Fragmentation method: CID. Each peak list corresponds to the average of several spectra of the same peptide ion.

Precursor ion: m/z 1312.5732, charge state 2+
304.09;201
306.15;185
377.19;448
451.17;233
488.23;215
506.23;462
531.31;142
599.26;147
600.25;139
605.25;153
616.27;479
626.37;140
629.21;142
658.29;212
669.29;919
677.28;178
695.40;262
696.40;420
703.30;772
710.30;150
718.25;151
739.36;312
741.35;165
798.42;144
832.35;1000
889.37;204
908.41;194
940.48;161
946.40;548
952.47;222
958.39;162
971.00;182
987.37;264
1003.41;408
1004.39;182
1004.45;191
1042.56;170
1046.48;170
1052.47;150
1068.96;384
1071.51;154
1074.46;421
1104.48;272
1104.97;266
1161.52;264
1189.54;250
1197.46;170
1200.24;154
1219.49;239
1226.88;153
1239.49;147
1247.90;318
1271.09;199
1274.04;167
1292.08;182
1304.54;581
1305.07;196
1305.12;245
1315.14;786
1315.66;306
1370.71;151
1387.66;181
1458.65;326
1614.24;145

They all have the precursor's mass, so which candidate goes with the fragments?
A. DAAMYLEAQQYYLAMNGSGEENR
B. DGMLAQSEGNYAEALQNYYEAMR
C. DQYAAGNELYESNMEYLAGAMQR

DGMLAQSEGNYAEALQNYYEAMR, labeled B.

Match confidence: 99%
Ions assigned:
y2: 306.15
y3: 377.19
y4: 506.23
y5: 669.29
y7: 946.40
y8: 1074.46
y11: 1387.66
y12: 1458.65
y18(2+): 1068.96
y19(2+): 1104.48
b3: 304.09
b5: 488.23
b6: 616.27
b7: 703.30
b8: 832.35
b9: 889.37
b10: 1003.41
b6-NH3: 599.26
b12-H2O: 1219.49
y19(2+) isotope: 1104.97